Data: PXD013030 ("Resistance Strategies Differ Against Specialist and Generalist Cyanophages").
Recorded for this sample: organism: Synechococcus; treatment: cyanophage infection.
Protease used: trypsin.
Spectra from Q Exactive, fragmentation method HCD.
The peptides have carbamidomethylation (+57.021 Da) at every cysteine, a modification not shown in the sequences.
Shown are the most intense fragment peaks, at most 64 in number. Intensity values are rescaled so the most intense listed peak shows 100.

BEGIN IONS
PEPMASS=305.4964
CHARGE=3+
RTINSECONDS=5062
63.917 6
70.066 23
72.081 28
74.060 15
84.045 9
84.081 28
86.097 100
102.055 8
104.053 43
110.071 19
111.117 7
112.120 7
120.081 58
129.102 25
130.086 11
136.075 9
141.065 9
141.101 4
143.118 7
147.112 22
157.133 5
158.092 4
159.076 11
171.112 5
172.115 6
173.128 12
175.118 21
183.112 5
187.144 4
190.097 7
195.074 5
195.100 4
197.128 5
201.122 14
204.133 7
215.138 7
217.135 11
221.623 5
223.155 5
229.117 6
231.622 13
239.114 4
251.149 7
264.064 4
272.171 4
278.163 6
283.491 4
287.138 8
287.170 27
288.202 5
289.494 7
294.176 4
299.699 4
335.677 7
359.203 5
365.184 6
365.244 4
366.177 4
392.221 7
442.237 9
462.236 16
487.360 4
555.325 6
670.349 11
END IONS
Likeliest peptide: MLDLHTGK
Confidence: secure
Modifications: none
Elemental formula: C39H67N11O12S
Theoretical neutral mass: 913.4691 Da
Matched intensity: 55%
Measured neutral mass: 913.467 Da
Specificity: one end was not made by the enzyme
Order not fixed by the main ion series: H5-T6
Identified fragments: 74.060 (y1++) | 84.081 (Imm-K-NH3) | 86.097 (Imm-L/I) | 104.053 (Imm-M) | 110.071 (Imm-H) | 129.102 (y1-H2O) | 130.086 (y1-NH3) | 141.065 (int TG-H2O) | 147.112 (y1) | 159.076 (int TG) | 201.122 (int LD-CO) | 204.133 (y2) | 217.135 (a2) | 221.623 (y4++) | 223.155 (int LH-CO) | 229.117 (int LD) | 239.114 (int HT) | 251.149 (int LH) | 278.163 (y5++) | 287.170 (y3-H2O) | 335.677 (y6++) | 366.177 (int DLH) | 392.221 (y7++) | 442.237 (y4) | 555.325 (y5) | 670.349 (y6)